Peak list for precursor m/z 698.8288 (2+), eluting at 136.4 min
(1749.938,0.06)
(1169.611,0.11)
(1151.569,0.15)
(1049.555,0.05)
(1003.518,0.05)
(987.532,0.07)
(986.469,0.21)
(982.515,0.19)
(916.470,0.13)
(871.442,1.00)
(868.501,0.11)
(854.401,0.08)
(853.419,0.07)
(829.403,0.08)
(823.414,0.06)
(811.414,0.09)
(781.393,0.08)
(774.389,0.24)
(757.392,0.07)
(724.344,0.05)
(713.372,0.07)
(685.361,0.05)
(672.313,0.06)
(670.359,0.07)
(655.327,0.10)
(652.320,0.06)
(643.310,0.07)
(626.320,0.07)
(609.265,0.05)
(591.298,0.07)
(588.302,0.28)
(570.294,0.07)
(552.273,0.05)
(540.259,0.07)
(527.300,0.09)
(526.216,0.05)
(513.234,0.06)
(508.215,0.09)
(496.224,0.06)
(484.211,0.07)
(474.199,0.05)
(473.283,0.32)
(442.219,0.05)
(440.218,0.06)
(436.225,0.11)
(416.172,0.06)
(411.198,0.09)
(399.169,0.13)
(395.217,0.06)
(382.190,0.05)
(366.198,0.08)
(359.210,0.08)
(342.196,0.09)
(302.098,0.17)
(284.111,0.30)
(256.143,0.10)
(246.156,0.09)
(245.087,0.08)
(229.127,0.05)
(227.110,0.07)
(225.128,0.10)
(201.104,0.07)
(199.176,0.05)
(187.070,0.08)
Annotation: y7 871.442, y4 473.283, y6 774.389, y8 986.469, int. GED 302.098, int. DPW 399.169, y7^2 436.225, y2 246.156, y11^2 643.310, y5-H2O 570.294, y2-NH3 229.127, b5 526.216
Matches:
- [Gln->pyro-Glu]-QLGEDPWDNIAR (high, 99%)
Modifications: cyclisation to pyroglutamate on the N-terminus
Formula: C61H89N17O21
Theoretical neutral mass: 1395.6419 Da
Mass error: +0.8 ppm
Cleavages seen: 6 of 11

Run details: The proteins underwent trypsin digestion. The instrument used was TripleTOF 5600.